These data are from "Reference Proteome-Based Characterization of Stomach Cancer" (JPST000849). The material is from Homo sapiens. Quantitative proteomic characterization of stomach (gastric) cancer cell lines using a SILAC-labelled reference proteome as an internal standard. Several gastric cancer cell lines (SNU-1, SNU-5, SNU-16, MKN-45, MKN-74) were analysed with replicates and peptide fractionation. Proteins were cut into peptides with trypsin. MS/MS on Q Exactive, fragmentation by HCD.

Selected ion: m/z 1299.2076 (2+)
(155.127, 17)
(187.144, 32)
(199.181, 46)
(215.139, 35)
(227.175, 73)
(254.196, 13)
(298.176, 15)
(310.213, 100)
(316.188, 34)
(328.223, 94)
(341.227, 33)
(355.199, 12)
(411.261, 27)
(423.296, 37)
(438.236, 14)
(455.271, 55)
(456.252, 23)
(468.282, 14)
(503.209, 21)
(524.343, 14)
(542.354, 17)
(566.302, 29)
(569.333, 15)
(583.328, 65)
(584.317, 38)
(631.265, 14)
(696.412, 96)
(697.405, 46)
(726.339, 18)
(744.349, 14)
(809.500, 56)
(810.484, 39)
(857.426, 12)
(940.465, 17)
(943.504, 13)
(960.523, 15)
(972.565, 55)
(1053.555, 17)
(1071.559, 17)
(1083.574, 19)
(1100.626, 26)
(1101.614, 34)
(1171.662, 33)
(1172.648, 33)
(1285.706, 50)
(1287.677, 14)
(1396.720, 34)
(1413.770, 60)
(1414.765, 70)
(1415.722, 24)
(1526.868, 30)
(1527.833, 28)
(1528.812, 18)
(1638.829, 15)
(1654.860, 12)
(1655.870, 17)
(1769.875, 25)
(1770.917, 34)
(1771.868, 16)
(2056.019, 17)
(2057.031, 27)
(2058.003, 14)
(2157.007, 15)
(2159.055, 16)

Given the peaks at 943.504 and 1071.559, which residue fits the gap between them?
Taking the difference yields 128.055, in agreement with glutamine (Q), residue mass 128.059.

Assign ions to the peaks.
y1 +K(+8.01) 155.127; y2 +V 254.196; y3 +S 341.227; y4 +N 455.271; y5 +Q 583.328; y6 +L 696.412; y7 +L 809.500; y8 +Y 972.565; y9 +Q 1100.626; y10 +A 1171.662; y11 +N 1285.706; y12 +Q 1413.770; y13 +I 1526.868; y18 2056.019; b2 +II 227.175; b3 +T 328.223; b5 +IT 542.354; b9 943.504; b10 +Q 1071.559; y4-NH3 438.236; y5-NH3 566.302; y9-NH3 1083.574; y12-NH3 1396.720; b3-H2O 310.213; b4-H2O 423.296; b5-H2O 524.343; b8-H2O 810.484; b10-H2O 1053.555; b16-H2O 1770.917; b16-NH3 1771.868; a2 199.181; internal IT-CO 187.144; internal IT 215.139; internal TIT-H2O 298.176; internal TIT 316.188; y12 isotope 1414.765; y18 isotope 2057.031

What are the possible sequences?
#1 IITITGTQDQIQNAQYLLQNSVK(+8.01) (confident, 99%)

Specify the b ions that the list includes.
b2, b3, b5, b9 and b10.

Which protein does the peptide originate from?
Heterogeneous nuclear ribonucleoprotein K (HNRNPK, P61978), residues 434 to 456.